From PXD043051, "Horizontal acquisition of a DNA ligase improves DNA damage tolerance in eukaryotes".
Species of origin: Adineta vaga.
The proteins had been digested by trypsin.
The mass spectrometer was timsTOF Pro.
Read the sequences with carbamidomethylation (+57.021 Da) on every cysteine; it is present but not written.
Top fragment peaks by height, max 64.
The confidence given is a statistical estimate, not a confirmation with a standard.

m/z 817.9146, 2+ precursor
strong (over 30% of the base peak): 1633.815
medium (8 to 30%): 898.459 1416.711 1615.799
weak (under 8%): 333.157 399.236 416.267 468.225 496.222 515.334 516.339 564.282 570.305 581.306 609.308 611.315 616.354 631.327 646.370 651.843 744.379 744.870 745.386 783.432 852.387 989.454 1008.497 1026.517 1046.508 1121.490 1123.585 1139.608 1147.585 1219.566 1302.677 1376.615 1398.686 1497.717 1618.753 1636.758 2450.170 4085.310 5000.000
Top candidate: FANYIQDHMVLQR (confidence 0.50); alternatively FANYLQDHMVLQR (confidence 0.50)
Neutral mass: 1633.815 Da
Annotation for the leading candidate: 333.157 b(3); 399.236 y(3)-NH3; 416.267 y(3); 468.225 a(4); 496.222 b(4); 515.334 y(4); 570.305 y(9)^2; 609.308 b(5); 646.370 y(5); 651.843 y(10)^2; 744.379 y(12)^2; 783.432 y(6); 852.387 b(7); 898.459 y(7); 989.454 b(8); 1008.497 y(8)-H2O; 1026.517 y(8); 1139.608 y(9); 1219.566 b(10); 1302.677 y(10); 1398.686 y(11)-H2O; 1416.711 y(11)